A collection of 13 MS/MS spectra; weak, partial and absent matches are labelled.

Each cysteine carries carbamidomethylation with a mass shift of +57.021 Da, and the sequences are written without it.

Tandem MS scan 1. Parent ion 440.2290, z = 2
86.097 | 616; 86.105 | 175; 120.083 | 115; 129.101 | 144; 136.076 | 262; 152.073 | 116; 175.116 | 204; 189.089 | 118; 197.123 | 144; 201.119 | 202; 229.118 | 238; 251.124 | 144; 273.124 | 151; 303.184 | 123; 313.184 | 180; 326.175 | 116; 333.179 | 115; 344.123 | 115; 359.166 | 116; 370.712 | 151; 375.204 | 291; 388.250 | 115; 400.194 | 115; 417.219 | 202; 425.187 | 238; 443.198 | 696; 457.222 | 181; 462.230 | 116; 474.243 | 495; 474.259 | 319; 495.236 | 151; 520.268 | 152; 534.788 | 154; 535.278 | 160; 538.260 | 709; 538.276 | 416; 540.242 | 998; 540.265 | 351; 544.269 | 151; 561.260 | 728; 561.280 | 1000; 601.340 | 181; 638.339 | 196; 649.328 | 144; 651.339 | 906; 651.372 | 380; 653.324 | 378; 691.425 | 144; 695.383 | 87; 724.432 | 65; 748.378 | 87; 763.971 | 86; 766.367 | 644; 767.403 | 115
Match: IDIYAER
Reliability: 80%
Observed mass: 878.443 Da
Fragment assignments:
651.339,y5
538.260,y4
766.367,y6
86.097,Imm-L/I
375.204,y3
136.076,Imm-Y
229.118,b2
175.116,y1
201.119,a2
326.175,y5++

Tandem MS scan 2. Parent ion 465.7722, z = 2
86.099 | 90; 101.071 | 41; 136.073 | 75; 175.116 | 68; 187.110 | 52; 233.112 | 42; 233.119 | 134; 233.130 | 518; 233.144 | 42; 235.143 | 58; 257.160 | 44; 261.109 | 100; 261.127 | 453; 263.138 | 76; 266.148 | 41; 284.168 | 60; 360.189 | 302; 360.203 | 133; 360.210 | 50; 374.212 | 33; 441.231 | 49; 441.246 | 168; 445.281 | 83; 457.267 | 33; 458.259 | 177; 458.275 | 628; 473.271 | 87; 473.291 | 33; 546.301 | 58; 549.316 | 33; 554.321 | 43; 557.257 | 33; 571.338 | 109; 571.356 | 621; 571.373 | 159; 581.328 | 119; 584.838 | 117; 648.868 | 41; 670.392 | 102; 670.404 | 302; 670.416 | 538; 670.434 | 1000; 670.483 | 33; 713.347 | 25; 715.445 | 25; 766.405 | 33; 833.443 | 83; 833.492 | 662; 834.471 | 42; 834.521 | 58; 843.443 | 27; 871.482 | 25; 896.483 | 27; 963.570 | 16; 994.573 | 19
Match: unidentified
Observed mass: 929.530 Da

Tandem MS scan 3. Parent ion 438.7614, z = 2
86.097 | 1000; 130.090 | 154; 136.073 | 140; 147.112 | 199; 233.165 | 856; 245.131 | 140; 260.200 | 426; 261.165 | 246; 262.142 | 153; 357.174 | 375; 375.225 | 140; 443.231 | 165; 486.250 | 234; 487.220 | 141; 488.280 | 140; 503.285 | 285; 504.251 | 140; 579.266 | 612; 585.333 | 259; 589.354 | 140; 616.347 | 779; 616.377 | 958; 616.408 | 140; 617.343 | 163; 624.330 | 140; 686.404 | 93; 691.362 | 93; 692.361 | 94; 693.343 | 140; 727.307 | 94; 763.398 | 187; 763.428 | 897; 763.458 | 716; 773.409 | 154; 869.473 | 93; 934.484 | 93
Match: IFLQDIK
Reliability: 95%
Formula: C42H69N9O11 | Error: -3.9 ppm | Observed mass: 875.508 Da
Fragment assignments:
86.097,Imm-L/I
616.377,y5
763.428,y6
233.165,a2
260.200,y2
503.285,y4
261.165,b2
486.250,y4-NH3
147.112,y1
617.343,b5
375.225,y3
504.251,internal-FLQD

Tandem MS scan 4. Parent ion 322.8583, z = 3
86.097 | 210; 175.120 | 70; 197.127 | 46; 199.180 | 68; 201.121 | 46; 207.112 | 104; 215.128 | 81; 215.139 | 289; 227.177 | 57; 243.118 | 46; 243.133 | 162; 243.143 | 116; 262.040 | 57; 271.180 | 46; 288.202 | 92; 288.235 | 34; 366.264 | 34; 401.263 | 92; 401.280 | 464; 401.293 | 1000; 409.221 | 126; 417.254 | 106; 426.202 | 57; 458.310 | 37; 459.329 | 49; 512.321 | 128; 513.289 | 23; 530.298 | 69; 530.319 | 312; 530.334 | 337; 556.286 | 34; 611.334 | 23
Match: unknown
Observed mass: 965.553 Da

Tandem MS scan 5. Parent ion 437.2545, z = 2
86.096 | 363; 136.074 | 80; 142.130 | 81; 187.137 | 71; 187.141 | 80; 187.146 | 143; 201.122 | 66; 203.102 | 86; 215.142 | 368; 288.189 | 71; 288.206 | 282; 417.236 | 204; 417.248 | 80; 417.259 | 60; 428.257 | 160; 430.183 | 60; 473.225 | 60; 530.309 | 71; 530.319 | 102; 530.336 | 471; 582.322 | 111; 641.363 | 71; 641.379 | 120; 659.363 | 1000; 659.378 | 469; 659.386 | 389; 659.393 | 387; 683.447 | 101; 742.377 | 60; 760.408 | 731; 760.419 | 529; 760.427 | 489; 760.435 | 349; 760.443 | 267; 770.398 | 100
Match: ITEIELR
Reliability: 90%
Formula: C38H68N10O13 | Error: -2.6 ppm | Observed mass: 872.494 Da
Fragment assignments:
760.419,y6
530.336,y4
659.378,y5
215.142,b2
86.096,Imm-L/I
288.206,y2
428.257,parent-H2O++
187.146,a2
417.248,y3
641.363,y5-H2O

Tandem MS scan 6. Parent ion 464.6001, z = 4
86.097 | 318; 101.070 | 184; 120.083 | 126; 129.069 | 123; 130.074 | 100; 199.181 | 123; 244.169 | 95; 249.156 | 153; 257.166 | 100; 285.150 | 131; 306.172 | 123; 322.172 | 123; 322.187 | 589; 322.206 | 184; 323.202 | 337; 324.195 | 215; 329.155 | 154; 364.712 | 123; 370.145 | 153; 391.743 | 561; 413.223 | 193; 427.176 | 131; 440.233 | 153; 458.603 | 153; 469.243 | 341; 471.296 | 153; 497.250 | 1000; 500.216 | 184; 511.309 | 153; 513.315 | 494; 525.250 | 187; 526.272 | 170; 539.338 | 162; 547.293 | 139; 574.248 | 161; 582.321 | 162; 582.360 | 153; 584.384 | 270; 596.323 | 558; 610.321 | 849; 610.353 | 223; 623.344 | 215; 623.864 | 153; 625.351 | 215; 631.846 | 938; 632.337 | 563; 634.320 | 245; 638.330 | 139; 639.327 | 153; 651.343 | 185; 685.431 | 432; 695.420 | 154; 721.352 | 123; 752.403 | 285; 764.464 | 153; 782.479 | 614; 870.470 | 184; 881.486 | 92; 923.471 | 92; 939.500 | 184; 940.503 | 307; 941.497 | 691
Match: no reliable match
Observed mass: 1854.371 Da

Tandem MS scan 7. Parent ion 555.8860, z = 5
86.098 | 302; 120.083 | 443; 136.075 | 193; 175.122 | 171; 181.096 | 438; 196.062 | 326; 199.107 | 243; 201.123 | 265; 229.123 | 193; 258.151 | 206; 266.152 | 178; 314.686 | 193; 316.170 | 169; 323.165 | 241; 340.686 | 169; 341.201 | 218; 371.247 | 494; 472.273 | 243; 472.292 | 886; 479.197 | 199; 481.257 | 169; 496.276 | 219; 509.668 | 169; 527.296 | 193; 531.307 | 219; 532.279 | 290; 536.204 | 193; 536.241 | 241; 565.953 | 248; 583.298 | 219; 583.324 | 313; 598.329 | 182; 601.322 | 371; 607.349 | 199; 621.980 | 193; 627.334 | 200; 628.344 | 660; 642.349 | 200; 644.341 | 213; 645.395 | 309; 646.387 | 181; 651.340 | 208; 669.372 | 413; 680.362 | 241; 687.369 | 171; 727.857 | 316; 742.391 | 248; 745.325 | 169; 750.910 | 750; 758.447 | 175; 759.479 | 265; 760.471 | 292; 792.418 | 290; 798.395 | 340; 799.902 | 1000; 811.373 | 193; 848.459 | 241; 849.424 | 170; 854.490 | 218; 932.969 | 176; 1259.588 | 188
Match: unknown
Observed mass: 2774.394 Da

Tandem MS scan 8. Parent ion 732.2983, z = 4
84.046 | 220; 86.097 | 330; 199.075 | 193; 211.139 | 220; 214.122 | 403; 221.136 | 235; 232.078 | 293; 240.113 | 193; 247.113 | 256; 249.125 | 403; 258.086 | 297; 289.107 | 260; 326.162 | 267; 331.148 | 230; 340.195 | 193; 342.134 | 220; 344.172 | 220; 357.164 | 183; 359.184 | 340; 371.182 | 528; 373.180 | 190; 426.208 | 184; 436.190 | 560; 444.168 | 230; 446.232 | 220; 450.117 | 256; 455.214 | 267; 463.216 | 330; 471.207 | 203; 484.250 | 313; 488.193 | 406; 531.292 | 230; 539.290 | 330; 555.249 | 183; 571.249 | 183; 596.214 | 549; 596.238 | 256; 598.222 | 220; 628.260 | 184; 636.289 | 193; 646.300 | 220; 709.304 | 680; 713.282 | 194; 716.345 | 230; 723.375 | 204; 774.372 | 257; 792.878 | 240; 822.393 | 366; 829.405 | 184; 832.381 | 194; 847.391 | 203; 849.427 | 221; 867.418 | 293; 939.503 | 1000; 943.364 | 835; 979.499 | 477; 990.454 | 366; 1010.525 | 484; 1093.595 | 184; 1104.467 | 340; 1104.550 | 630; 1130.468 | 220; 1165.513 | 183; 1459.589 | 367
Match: KEDDPNEDWCAVCQNGGELLCCEK
Reliability: 90%
Formula: C117H180N34O46S4 | Error: -1.1 ppm | Observed mass: 2925.164 Da
Fragment assignments:
943.364,b8
709.304,y5
436.190,y3
596.214,y4
488.193,b4
1459.589,b12
822.393,y6
990.454,y8-H2O
86.097,Imm-L/I
331.148,internal-CAV

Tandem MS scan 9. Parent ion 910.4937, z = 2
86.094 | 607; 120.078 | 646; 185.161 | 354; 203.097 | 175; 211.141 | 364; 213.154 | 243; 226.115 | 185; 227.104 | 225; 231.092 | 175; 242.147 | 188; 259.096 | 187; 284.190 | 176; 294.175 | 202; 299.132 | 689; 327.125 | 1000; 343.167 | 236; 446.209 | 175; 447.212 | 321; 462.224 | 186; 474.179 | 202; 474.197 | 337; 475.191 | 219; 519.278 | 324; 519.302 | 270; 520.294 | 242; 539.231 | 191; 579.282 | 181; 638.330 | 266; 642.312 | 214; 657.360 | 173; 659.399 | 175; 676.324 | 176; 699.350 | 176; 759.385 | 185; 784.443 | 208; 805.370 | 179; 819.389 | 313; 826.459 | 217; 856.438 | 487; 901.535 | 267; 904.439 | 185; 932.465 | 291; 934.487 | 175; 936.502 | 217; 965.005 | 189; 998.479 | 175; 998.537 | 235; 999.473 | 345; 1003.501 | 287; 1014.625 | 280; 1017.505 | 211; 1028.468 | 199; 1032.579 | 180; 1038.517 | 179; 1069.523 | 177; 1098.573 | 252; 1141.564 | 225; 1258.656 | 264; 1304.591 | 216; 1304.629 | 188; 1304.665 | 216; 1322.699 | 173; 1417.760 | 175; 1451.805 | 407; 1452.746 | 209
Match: IPGLLMYMIRLCLAR
Reliability: 25%
Lower-ranked matches: LGLRGCFGAARLLYPR, 10%
Different peptides fit this precursor.
Observed mass: 1818.973 Da
Fragment assignments (first sequence):
86.094,Imm-L/I
211.141,b2
519.278,y4
901.535,y7
1032.579,b9

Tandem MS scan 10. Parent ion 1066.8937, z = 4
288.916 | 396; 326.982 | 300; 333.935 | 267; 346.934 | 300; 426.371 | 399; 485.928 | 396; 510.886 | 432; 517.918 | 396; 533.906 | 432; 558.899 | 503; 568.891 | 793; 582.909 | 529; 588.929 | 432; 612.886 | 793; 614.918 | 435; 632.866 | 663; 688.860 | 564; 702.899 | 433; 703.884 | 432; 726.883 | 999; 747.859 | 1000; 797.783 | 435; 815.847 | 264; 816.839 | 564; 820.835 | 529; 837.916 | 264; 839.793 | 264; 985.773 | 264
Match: unidentified
Observed mass: 4263.546 Da

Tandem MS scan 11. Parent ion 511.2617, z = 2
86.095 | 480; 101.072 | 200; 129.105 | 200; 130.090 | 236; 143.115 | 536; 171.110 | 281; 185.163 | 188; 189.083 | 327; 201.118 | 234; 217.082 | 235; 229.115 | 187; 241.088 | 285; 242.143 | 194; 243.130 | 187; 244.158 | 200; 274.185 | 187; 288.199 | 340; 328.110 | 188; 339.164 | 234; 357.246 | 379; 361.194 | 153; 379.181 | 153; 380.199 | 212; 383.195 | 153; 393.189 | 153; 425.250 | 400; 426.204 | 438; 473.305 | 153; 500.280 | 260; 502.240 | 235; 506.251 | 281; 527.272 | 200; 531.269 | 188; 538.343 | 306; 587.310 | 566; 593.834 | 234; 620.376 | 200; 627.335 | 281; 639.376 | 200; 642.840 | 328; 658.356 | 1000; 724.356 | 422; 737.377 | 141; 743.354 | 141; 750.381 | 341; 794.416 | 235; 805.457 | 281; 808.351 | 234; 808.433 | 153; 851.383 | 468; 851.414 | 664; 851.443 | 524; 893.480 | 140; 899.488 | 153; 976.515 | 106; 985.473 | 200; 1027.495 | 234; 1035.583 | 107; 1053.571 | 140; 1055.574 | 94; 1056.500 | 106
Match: GITYDDPIK
Reliability: 35%
Observed mass: 1020.509 Da
Fragment assignments:
851.414,y7
587.310,y5
143.115,a2
86.095,Imm-L/I
426.204,y7++
357.246,y3
750.381,y6
171.110,b2
328.110,internal-DDP

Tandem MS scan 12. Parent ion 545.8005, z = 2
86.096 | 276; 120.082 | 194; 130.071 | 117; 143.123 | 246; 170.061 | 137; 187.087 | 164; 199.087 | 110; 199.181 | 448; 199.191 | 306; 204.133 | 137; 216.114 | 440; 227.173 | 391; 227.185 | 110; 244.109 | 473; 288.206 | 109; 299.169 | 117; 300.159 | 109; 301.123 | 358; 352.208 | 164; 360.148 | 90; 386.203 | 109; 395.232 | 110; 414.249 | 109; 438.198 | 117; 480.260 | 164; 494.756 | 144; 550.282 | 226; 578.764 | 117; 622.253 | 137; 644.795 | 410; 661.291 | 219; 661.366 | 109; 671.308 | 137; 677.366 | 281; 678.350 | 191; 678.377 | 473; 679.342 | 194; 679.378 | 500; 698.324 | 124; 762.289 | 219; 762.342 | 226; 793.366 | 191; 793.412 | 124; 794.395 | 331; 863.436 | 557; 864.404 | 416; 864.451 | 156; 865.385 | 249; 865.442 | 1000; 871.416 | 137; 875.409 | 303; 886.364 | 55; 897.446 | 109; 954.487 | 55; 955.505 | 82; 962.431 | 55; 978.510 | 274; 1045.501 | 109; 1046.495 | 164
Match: no confident match
Observed mass: 1089.586 Da

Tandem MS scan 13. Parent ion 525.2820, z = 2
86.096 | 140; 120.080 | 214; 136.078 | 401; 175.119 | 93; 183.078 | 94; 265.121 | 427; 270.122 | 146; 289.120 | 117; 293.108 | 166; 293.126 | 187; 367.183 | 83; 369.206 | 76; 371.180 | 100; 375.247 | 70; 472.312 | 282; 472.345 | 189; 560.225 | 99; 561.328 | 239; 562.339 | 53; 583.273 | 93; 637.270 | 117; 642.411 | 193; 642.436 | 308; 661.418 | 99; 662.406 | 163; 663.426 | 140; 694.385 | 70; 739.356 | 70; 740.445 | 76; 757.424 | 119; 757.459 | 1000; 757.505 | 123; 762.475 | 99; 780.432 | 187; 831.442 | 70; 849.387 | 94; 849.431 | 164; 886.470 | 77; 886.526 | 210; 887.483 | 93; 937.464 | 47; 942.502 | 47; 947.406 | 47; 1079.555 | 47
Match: YEDGIALLR
Reliability: 35%
Observed mass: 1048.549 Da
Fragment assignments:
757.459,y7
265.121,a2
136.078,Imm-Y
642.436,y6
293.108,b2
86.096,Imm-L/I
560.225,b5-H2O
175.119,y1
740.445,y7-NH3

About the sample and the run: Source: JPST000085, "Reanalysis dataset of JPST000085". The biological material was derived from Homo sapiens. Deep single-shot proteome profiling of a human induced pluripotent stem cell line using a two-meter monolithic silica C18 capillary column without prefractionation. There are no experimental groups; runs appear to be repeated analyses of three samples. iPSC (585A1) protein digest analysed without prefractionation on a 2-m monolithic silica C18 capillary column, TripleTOF 5600; searched with ProteinPilot, X!Tandem and Comet against UniProt/Swiss-Prot human, 1% FDR. enzyme=trypsin. The data come from TripleTOF 5600.